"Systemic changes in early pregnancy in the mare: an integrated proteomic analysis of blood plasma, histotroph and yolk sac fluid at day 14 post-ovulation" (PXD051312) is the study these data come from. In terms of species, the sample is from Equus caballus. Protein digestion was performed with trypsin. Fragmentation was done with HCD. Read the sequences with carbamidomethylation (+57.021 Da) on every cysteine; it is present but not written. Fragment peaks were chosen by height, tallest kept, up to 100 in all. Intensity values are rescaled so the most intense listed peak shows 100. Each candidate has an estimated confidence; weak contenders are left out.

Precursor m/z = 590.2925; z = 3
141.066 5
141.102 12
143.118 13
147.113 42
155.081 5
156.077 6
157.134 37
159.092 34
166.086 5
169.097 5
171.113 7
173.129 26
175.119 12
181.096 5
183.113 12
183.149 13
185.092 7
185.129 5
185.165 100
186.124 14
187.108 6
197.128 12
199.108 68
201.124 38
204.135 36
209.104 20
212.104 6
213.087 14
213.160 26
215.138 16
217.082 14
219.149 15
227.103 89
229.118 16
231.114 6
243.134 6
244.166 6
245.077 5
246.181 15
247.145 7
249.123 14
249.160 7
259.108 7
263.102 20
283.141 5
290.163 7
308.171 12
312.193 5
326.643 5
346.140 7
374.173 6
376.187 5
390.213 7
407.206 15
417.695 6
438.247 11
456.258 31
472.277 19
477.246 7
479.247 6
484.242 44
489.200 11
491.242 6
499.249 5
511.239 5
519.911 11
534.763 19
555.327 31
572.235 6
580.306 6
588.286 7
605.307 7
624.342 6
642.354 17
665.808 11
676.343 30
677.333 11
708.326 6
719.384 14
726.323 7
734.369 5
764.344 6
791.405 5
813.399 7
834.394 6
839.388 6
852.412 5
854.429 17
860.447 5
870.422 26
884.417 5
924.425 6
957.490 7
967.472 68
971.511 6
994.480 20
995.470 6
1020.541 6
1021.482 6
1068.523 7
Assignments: y1 = 147.113; imm W = 159.092; a2 = 185.165; y2-H2O = 186.124; y2-NH3 = 187.108; y2 = 204.135; b2 = 213.160; int(PEF) = 374.173; y3 = 390.213; y7++ = 407.206; y4 = 477.246; y9++ = 484.242; int(PEFD) = 489.200; y10++ = 534.763; y5-NH3 = 588.286; y5 = 605.307; y12++ = 665.808; y6 = 676.343; y7 = 813.399; y8-H2O = 852.412; y8 = 870.422; y9 = 967.472; y10 = 1068.523
Top candidate: VIPEFDTPGHAQSWGK (prob. 99%)
PTMs: none
Elemental formula: C81H117N21O24
Theoretical neutral mass: 1767.8580 Da
Precursor error: -1.3 ppm
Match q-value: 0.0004
Species: Equus caballus
Residues the ladder does not order: V1-I2, P3-E4, F5-D6